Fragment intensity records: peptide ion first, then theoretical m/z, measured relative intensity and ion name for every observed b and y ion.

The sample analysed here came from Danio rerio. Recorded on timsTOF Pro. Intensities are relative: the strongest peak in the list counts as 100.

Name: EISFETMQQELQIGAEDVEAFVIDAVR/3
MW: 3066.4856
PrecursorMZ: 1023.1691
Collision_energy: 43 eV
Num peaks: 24
243.134 18 b2
330.166 33 b3
345.224 29 y3
460.251 49 y4
477.234 15 b4
573.336 59 y5
606.277 44 b5
617.327 27 y11++
672.404 20 y6
681.849 20 y12++
707.325 38 b6
802.420 33 y15++
819.472 100 y7
838.365 22 b7
866.449 31 y16++
890.509 42 y8
966.424 25 b8
1019.552 35 y9
1115.571 25 y20++
1118.620 59 y10
1231.615 17 y22++
1233.647 14 y11
1336.609 46 b11
1490.749 8 y14

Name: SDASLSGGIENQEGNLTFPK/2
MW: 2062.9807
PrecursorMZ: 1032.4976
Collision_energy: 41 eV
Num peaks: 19
244.166 56 y2
361.135 40 b4
391.234 89 y3
474.219 73 b5
492.282 69 y4
561.251 96 b6
605.366 71 y5
618.273 60 b7
675.294 33 b8
719.409 58 y6
776.430 91 y7
788.378 53 b9
905.473 87 y8
917.421 67 b10
1031.464 20 b11
1033.531 100 y9
1147.574 36 y10
1276.617 16 y11
1503.744 16 y14

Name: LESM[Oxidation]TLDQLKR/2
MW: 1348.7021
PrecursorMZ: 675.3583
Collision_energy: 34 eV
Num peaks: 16
243.134 24 b2
303.214 22 y2
330.166 22 b3
416.298 92 y3
477.201 24 b4
544.357 100 y4
578.249 29 b5
659.383 72 y5
691.333 24 b6
772.468 58 y6
806.360 8 b7
873.515 19 y7
934.419 10 b8
1020.551 17 y8
1047.503 9 b9
1107.583 16 y9

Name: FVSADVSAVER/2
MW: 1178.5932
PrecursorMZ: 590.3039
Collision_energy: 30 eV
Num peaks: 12
247.144 47 b2
334.176 91 b3
474.267 86 y4
520.240 12 b5
561.299 26 y5
619.309 64 b6
660.367 60 y6
775.394 50 y7
846.432 12 y8
876.446 42 b9
933.464 100 y9
1032.532 12 y10

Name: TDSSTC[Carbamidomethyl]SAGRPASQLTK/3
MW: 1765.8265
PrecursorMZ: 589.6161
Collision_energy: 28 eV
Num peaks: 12
217.082 18 b2
248.160 67 y2
304.114 33 b3
361.245 39 y3
391.146 45 b4
558.312 43 y11++
638.327 100 y12++
688.851 82 y13++
732.367 58 y14++
775.883 78 y15++
833.397 70 y16++
900.526 54 y8

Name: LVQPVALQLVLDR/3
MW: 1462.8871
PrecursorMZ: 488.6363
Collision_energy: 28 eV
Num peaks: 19
290.146 23 y2
341.218 25 b3
403.230 31 y3
428.766 41 y7++
438.271 33 b4
464.285 18 y8++
502.298 19 y4
537.340 20 b5
562.345 42 y10++
608.377 31 b6
615.382 100 y5
626.375 43 y11++
721.461 41 b7
743.441 8 y6
849.519 36 b8
856.525 24 y7
927.562 39 y8
962.603 20 b9
1026.631 7 y9